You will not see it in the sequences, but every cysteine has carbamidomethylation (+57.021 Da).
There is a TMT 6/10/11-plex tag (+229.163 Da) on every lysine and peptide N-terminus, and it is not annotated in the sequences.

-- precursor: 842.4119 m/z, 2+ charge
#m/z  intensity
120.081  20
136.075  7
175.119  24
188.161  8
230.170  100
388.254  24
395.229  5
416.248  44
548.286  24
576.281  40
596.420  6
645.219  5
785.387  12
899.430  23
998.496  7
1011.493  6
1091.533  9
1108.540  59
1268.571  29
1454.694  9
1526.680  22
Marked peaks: {"y1": 175.119, "y6": 785.387, "y8": 1011.493, "y9": 1108.540, "y10": 1268.571, "b1": 416.248, "b2": 576.281, "b5": 899.430, "b6": 998.496, "a1": 388.254, "a2": 548.286, "Imm-F": 120.081, "Imm-Y": 136.075, "tag ion": 230.170}
Rank 1: WCPPEVFNYSR - high
Modifications: only the fixed ones; Molecular formula: C75[13C]4H111N18[15N]O20S; Precursor error: +0.9 ppm; Intensity explained: 87%; Backbone bonds with an ion: 6 of 10; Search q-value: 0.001; Order taken from the database: P4-E5, F7-S10

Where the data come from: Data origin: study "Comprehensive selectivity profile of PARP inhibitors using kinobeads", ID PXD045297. Taxon: Homo sapiens. Conditions of this sample: material: lysate mix of HEK293, K-562, HepG2 cells and placenta; method: kinobeads pull-down, TMT labelled. The sample was digested using trypsin.